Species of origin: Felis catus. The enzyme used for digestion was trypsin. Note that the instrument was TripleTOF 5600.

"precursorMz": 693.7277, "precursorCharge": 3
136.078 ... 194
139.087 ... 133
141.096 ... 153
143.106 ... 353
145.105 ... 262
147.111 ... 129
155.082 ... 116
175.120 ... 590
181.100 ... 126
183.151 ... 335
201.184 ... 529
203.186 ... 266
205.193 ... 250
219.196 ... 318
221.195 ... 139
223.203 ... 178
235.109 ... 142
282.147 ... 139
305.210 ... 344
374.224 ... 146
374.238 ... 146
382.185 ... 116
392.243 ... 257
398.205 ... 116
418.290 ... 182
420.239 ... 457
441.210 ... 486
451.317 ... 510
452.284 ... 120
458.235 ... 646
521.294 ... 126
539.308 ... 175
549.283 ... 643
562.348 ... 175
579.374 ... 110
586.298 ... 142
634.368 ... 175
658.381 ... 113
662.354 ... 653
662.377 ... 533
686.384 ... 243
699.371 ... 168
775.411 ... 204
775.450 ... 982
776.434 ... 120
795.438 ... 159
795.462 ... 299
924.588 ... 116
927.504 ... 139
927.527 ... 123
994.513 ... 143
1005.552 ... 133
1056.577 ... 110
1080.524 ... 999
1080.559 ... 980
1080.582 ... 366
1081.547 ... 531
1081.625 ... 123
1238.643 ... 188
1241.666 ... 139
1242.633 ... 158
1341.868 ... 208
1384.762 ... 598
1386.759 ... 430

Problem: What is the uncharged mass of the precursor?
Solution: The calculation (m/z − 1.00728) × 3 returns 2078.161 Da.

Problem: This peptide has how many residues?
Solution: 13 residues long.

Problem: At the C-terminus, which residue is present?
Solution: Lysine, K.

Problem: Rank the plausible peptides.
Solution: [iTRAQ8plex]-DEILPTTPISEQK[iTRAQ8plex] (99%)

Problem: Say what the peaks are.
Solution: 305.210 tag ion, 392.243 a1, 420.239 b1, 451.317 y1, 549.283 b2, 562.348 y2-NH3, 579.374 y2, 634.368 a3, 775.450 b4, 1056.577 b7-H2O
Further peaks fit a co-eluting peptide: [iTRAQ8plex]-SFFLQPGER (2+), giving 175.120 y1, 458.235 y4, 586.298 y5, 686.384 b3, 927.527 b5